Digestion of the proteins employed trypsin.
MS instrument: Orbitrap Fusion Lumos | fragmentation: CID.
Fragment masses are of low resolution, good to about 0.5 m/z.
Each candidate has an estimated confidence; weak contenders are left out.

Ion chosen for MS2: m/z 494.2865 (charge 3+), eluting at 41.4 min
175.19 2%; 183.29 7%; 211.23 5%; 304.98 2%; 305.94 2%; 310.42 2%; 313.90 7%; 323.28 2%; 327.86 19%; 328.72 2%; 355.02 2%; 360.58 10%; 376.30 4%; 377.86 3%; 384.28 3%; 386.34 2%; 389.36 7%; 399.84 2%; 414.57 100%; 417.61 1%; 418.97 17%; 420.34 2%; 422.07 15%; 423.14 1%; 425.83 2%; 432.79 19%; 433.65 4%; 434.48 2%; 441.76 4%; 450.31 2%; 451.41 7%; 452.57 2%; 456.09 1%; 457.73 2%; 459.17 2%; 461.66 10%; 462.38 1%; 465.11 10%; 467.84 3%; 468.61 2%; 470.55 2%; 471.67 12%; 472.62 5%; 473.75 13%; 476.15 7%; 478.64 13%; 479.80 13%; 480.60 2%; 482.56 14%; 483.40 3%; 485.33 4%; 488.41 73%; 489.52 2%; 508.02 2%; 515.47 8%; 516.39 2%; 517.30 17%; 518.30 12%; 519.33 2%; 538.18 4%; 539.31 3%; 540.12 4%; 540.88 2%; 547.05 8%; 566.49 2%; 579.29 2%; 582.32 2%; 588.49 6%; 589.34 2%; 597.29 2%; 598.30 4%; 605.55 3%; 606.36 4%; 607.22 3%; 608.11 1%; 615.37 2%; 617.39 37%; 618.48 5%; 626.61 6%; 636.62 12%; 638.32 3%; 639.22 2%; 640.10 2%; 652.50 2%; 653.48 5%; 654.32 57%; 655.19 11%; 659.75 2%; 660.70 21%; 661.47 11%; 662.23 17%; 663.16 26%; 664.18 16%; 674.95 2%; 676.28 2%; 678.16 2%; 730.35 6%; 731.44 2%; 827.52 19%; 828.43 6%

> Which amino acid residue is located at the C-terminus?
R, that is, arginine.

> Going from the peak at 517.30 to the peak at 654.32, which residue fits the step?
Peak-to-peak difference 137.02; matches histidine (H), residue mass 137.06.

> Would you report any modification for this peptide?
Yes. Reportable: a TMTpro tag on the N-terminus.

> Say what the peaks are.
m/z 175.19: y1+ +R
m/z 389.36: y3+ +TL
m/z 518.30: y4+ +E
m/z 617.39: y5+ +V
m/z 730.35: y6+ +I
m/z 827.52: y7+ +P
m/z 414.57: y7++
m/z 360.58: y9+++ +DH
m/z 517.30: b2+ +[+304.2071]-PD
m/z 654.32: b3+ +H
m/z 327.86: b3++
m/z 432.79: b5++ +PI
m/z 547.05: b7++ +VE
m/z 482.56: b6++ or y8++
m/z 488.41: prec-H2O+++
m/z 519.33: y4+ iso1
m/z 618.48: y5+ iso1
m/z 655.19: b3+ iso1
m/z 731.44: y6+ iso1
m/z 828.43: y7+ iso1

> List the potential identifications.
[+304.2071]-PDHPIVETLR - 99%